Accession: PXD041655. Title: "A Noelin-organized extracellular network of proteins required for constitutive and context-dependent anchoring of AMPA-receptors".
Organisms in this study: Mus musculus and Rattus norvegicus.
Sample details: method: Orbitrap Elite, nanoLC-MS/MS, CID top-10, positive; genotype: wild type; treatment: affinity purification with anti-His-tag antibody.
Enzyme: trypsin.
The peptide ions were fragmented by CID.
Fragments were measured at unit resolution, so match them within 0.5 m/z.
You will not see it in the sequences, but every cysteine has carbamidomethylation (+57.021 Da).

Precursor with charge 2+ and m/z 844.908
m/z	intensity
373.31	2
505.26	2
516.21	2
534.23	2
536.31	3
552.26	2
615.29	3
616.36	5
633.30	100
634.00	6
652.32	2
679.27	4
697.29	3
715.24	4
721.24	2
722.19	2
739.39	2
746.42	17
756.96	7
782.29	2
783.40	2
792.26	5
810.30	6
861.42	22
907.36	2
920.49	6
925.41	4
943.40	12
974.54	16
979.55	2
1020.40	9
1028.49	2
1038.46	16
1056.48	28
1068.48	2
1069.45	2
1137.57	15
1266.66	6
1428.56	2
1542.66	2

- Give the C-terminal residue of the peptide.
  Lysine [K].

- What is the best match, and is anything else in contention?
  - ASTYEYIDIPFQNK 99%

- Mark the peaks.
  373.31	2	?
505.26	2	?
516.21	2	?
534.23	2	b(5)-H2O
536.31	3	y(4)
552.26	2	b(5)
615.29	3	y(5)-H2O
616.36	5	y(5)-NH3
633.30	100	y(5)
634.00	6	y(10)++
652.32	2	?
679.27	4	?
697.29	3	b(6)-H2O
715.24	4	b(6)
721.24	2	?
722.19	2	?
739.39	2	?
746.42	17	y(6)
756.96	7	y(12)-H2O++
782.29	2	?
783.40	2	?
792.26	5	?
810.30	6	b(7)-H2O
861.42	22	y(7)
907.36	2	?
920.49	6	?
925.41	4	b(8)-H2O
943.40	12	b(8)
974.54	16	y(8)
979.55	2	?
1020.40	9	?
1028.49	2	?
1038.46	16	b(9)-H2O
1056.48	28	b(9)
1068.48	2	?
1069.45	2	?
1137.57	15	y(9)
1266.66	6	y(10)
1428.56	2	b(12)
1542.66	2	b(13)

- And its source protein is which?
  Noelin (Olfm1, O88998, Mus musculus), residues 432 to 445; it is shared, with other genes numbering 1.